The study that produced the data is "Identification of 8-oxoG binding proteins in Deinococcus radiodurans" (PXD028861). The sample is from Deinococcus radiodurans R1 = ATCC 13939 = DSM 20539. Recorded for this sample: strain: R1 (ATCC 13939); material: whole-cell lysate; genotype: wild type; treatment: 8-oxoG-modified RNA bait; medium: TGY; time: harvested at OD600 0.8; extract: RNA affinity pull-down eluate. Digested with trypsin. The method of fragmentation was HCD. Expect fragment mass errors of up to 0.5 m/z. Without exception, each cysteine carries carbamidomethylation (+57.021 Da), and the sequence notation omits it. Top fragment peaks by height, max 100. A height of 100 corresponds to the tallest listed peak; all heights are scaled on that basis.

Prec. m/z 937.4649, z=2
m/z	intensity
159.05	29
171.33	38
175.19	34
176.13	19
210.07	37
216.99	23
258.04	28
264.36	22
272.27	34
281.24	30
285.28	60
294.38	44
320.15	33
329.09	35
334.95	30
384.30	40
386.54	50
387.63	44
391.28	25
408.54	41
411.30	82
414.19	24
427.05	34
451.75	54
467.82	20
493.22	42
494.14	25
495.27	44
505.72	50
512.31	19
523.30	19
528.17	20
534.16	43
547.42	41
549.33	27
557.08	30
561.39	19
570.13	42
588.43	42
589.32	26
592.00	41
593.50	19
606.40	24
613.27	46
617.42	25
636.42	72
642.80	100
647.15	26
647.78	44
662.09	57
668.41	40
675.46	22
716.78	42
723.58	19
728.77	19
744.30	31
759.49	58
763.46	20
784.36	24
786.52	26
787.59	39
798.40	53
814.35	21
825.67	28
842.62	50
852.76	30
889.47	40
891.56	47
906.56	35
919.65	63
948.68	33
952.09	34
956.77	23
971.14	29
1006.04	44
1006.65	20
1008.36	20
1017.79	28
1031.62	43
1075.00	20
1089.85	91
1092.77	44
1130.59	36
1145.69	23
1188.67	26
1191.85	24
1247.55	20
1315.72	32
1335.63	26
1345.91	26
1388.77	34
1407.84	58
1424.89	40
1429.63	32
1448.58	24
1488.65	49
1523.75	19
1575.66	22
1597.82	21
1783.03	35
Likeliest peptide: TFHTGGIAGGGDITM[+15.9949]GLPR, probability 90%
Chemical formula: C80H128N24O26S; Calculated mass: 1872.9152 Da; Share of listed intensity explained: 9%; Bond coverage: 6 of 18; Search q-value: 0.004; Protein's organism: Deinococcus radiodurans; Residues whose order the peaks leave open: T1-H3, T4-A8, D12-L17
Ions assigned: 175.19 y1, 272.27 y2, 386.54 b3, 786.52 y7-NH3, 842.62 b9, 956.77 b11, 1089.85 y11